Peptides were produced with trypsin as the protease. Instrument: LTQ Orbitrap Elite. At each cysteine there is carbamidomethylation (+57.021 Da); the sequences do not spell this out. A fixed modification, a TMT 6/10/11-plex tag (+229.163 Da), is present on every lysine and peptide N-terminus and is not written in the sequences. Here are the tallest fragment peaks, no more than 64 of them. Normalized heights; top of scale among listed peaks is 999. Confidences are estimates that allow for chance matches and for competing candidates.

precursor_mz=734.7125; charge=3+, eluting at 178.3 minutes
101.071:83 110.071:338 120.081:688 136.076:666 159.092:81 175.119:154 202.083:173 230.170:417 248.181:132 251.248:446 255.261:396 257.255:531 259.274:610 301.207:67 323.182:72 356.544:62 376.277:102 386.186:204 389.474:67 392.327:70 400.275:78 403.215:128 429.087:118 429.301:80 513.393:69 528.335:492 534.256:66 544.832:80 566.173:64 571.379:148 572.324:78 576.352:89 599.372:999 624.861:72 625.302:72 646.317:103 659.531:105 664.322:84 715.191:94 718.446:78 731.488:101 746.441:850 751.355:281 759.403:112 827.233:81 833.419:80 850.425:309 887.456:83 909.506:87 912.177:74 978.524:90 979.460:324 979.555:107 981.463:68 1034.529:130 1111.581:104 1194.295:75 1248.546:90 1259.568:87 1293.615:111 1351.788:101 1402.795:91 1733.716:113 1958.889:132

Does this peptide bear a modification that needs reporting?
Modifications to report: none.

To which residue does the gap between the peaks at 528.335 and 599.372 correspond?
Observed difference: 71.037. Matching residue: alanine (A). Residue mass: 71.037.

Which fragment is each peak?
- 175.119: y1 +R
- 403.215: y3 +PM
- 664.322: y5 +NF
- 751.355: y6 +S
- 850.425: y7 +V
- 979.460: y8 +E
- 1293.615: y11 +SNL
- 301.207: b1 +A
- 400.275: b2 +V
- 528.335: b3 +Q
- 599.372: b4 +A
- 746.441: b5 +F
- 909.506: b6 +Y
- 386.186: y3-NH3
- 978.524: b7-H2O
- 571.379: a4
- 718.446: a5
- 202.083: internal SN
- 101.071: imm(Q)
- 120.081: imm(F)
- 136.076: imm(Y)
- 230.170: tag ion

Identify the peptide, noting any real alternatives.
AVQAFYSNLEVSNFPMR [99%]

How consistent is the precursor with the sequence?
The calculated m/z equals 734.7120; accordingly, the error equals +0.7 ppm.

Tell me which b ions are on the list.
b1, b2, b3, b4, b5 and b6.

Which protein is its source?
Cilia- and flagella-associated protein 43 (MGAL_10B058930, A0A8B6DYY6), residues 959 to 975.

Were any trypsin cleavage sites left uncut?
It has none.